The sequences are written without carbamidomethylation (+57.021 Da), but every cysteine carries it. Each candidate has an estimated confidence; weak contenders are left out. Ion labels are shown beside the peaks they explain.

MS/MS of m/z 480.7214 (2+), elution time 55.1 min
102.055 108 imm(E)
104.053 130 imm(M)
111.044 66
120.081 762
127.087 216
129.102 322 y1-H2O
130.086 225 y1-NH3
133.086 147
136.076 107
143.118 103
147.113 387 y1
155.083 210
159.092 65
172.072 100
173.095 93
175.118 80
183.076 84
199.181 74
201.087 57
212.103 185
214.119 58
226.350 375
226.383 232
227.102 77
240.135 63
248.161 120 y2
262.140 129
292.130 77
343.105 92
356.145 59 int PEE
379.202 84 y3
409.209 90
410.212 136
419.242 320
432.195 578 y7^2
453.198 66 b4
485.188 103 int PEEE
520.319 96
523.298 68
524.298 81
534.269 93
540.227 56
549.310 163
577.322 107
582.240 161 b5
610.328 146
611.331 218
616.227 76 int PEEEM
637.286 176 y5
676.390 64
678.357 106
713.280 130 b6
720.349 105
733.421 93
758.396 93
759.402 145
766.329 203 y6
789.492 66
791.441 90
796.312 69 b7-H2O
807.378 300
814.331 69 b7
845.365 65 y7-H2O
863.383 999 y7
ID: PPEEEMTK - 0.99
Monoisotopic mass: 959.4270 Da
Mass error: +1.3 ppm
Intensity explained: 40%
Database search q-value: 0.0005
Cleavage: one end was not made by the enzyme
Order taken from the database: none

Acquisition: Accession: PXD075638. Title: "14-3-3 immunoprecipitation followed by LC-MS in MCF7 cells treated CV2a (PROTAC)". Sample source (organism): Homo sapiens. The sample: strain: MCF7; material: cells; extract: pan-14-3-3 immunoprecipitation. Digested with trypsin. The measurements used Orbitrap Exploris 480 as the mass spectrometer and HCD for fragmentation.